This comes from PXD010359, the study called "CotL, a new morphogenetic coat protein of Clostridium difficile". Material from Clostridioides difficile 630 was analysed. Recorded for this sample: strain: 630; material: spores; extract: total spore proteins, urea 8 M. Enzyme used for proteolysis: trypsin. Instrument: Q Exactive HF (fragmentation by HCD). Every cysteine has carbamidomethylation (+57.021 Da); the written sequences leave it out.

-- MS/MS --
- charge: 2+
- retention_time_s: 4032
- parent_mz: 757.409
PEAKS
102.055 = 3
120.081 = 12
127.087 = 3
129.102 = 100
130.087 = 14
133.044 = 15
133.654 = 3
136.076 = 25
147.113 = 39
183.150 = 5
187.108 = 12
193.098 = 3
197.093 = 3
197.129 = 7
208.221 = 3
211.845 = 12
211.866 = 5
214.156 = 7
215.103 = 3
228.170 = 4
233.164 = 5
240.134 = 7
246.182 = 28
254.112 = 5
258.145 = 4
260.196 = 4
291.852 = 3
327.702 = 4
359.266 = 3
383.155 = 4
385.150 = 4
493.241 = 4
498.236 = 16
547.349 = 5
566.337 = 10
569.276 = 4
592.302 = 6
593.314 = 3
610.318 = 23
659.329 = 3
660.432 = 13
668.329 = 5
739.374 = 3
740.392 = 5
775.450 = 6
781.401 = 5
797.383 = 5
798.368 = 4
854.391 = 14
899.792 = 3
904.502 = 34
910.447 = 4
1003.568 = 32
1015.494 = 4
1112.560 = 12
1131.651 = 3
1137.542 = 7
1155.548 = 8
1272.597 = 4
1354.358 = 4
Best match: VN(-nh3)GEKVEDLSTIVK
Confidence in the match: likely, 70%
Other candidates: none found
Ions assigned: {"147.113": "y1", "246.182": "y2", "359.266": "y3", "547.349": "y5", "660.432": "y6", "775.450": "y7", "904.502": "y8", "1003.568": "y9", "1131.651": "y10", "566.337": "y10++", "197.093": "b2", "254.112": "b3", "383.155": "b4", "610.318": "b6", "739.374": "b7", "854.391": "b8", "1155.548": "b11", "129.102": "y1-H2O", "130.087": "y1-NH3", "228.170": "y2-H2O", "493.241": "b5-H2O", "592.302": "b6-H2O", "1137.542": "b11-H2O", "569.276": "b11-H2O++", "240.134": "internal EK-H2O", "258.145": "internal EK", "102.055": "immonium E"}